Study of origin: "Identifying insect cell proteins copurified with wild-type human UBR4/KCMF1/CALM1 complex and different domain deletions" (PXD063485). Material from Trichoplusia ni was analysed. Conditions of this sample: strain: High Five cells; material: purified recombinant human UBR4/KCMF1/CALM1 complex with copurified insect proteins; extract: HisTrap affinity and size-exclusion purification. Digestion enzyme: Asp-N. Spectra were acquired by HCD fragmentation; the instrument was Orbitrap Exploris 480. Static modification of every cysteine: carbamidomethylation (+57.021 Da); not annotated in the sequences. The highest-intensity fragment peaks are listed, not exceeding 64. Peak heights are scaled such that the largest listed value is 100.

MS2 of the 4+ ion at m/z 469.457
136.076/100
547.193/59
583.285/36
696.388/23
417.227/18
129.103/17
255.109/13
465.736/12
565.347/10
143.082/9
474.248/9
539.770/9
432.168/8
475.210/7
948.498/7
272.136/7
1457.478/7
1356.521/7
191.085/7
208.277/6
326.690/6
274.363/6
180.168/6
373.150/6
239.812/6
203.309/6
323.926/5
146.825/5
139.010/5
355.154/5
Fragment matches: y4 = 565.347, y5 +M = 696.388, y6^2 +H = 417.227, y7^2 +N = 474.248, y8^2 +M = 539.770, y9^2 +S = 583.285, b2 +DR = 272.136, b3 +C = 432.168, b4 +D = 547.193, y7-17^2 = 465.736, b2-17 = 255.109, imm Y = 136.076
Candidate peptides:
1) DRCDYSMNHMVRKY, probability 99%
PTMs: only the fixed ones
Cleavages seen: 9 of 13
Protein: Striatin-3 (LOC113497250, A0A7E5VW16)
Location: 197-210
Species: Trichoplusia ni
Order not fixed by the main ion series: D1-R2, V11-Y14